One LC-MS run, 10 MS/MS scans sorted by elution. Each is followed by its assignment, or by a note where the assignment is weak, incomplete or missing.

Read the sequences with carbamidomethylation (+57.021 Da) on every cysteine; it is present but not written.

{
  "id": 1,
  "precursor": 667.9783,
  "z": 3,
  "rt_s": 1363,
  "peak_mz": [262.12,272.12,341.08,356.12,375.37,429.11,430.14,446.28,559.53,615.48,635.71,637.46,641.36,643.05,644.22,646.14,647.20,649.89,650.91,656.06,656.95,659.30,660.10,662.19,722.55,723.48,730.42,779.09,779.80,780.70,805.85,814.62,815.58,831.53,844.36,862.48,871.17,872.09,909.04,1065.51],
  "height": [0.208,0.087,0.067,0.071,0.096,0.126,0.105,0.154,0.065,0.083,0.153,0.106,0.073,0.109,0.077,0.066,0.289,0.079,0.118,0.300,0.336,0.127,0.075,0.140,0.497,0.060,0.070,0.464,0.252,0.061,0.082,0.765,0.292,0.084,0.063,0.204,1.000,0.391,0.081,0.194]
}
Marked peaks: -
Top candidate: not identified
Neutral mass: 2000.913 Da

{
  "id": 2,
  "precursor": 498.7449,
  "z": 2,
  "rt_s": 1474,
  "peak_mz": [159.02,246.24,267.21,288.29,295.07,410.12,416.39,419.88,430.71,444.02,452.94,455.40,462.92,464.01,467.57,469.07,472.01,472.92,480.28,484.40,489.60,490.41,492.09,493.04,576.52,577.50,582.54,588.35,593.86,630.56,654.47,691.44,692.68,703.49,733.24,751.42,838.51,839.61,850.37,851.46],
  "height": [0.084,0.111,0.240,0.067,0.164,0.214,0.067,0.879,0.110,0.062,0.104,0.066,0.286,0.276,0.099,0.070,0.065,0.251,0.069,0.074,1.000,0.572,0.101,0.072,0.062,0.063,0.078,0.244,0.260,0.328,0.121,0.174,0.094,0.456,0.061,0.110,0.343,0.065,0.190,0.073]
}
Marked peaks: -
Top candidate: unidentified
Neutral mass: 995.475 Da

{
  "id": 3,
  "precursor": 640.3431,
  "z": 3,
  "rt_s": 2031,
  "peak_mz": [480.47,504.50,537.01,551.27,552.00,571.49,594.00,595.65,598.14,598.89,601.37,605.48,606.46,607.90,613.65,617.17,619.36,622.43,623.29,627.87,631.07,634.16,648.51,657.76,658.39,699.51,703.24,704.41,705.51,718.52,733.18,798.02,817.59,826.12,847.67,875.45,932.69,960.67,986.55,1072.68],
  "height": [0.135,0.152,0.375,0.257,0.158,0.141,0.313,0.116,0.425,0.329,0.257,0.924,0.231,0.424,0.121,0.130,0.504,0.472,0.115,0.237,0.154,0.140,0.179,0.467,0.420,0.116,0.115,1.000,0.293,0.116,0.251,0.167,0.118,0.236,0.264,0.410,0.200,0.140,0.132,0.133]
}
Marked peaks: -
Top candidate: no reliable match
Neutral mass: 1918.007 Da

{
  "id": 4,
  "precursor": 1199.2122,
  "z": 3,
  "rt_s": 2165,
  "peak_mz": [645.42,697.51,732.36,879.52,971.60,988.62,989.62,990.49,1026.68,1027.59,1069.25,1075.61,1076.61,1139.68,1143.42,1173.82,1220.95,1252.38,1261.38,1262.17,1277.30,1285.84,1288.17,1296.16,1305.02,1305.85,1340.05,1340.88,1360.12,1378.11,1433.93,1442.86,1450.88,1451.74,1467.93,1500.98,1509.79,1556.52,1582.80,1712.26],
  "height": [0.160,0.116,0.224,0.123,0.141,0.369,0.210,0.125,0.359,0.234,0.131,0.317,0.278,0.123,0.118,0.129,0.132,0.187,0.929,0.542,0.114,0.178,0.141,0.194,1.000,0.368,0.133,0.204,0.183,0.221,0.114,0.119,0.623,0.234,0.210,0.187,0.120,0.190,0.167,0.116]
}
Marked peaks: -
Top candidate: not identified
Neutral mass: 3594.615 Da

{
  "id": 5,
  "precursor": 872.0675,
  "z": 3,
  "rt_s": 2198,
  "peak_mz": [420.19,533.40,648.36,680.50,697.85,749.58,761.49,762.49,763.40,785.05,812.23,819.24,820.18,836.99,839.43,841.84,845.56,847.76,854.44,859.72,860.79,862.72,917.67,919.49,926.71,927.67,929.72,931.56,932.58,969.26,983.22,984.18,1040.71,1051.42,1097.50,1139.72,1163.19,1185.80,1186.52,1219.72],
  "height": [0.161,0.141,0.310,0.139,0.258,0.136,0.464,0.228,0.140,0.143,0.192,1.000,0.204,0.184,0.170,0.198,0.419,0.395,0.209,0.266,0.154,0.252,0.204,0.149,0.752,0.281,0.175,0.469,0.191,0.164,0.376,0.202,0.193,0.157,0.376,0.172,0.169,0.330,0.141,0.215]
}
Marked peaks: -
Top candidate: no peptide assigned
Neutral mass: 2613.181 Da

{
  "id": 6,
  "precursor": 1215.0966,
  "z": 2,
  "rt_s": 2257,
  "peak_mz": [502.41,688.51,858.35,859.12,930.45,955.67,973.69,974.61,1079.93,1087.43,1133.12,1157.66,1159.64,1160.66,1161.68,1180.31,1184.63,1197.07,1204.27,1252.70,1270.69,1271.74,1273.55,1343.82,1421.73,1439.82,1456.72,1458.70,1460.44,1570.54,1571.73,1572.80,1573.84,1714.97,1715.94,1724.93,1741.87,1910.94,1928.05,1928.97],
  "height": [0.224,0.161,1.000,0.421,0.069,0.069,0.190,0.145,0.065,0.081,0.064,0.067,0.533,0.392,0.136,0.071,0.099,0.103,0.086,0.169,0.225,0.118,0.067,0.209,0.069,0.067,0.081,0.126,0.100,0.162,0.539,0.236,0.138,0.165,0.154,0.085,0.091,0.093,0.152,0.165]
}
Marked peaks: -
Top candidate: none found
Neutral mass: 2428.179 Da

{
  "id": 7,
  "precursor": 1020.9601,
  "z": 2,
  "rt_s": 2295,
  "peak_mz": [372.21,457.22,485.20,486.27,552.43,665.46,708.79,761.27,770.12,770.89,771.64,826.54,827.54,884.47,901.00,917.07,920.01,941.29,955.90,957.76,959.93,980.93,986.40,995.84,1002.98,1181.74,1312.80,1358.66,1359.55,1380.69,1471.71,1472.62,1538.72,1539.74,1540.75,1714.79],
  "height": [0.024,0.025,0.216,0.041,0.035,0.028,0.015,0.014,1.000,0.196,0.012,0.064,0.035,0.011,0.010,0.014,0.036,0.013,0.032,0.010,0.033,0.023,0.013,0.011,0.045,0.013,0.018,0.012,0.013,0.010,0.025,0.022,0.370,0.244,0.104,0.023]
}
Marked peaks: -
Top candidate: no reliable match
Neutral mass: 2039.906 Da

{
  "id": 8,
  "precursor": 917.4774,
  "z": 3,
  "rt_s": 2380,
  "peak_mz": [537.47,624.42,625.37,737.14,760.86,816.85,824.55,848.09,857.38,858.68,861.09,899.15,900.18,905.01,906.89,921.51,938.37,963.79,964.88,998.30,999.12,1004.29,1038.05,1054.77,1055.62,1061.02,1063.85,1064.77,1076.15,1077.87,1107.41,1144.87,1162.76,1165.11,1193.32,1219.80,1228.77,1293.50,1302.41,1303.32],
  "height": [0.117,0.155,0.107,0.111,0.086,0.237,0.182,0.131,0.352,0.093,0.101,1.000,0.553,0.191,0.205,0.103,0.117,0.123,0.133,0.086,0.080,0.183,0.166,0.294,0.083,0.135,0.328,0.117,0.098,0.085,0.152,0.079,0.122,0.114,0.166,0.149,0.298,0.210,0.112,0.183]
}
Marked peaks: -
Top candidate: no reliable match
Neutral mass: 2749.410 Da

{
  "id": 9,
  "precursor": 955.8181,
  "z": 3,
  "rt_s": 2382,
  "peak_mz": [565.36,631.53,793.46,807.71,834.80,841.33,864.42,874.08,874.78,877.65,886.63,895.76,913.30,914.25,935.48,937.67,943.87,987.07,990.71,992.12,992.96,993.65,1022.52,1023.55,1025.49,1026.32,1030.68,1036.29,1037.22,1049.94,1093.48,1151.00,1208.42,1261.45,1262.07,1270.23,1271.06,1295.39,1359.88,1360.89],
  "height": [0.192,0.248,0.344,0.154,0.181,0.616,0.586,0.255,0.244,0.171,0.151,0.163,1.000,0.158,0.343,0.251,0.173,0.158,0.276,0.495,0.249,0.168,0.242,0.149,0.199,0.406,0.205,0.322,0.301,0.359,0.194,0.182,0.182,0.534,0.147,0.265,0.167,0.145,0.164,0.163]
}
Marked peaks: -
Top candidate: no peptide assigned
Neutral mass: 2864.432 Da

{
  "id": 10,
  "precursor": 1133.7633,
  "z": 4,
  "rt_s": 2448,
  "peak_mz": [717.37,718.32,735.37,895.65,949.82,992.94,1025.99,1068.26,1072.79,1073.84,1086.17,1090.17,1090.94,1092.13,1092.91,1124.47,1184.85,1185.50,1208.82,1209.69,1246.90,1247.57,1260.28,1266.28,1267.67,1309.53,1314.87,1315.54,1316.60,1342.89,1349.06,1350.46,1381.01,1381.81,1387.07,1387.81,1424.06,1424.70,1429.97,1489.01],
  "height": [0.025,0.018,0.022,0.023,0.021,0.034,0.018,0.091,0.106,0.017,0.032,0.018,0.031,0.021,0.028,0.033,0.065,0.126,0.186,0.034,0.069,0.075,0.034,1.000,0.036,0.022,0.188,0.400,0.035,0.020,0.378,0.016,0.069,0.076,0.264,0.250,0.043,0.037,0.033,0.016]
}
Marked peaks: -
Top candidate: no peptide assigned
Neutral mass: 4531.024 Da

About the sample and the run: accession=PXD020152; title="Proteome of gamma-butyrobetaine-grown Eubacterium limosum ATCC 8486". Sample: Eubacterium limosum. Cells lysed (RIPA, urea/thiourea), TCA precipitated, reduced, alkylated, trypsin digested; online 2D LC (high-pH C18 in 8 fractions, then low-pH C18) on Orbitrap Fusion, data-dependent MS/MS. Experimental condition: strain: ATCC 8486; genome: CP019962.1; material: cells; treatment: gamma-butyrobetaine as growth substrate; dose: 50 mM; medium: defined anaerobic low salt medium. Proteins were cut into peptides with trypsin. The measurements were made on Orbitrap Fusion. Low-resolution MS/MS; allow 0.5 m/z on fragment masses.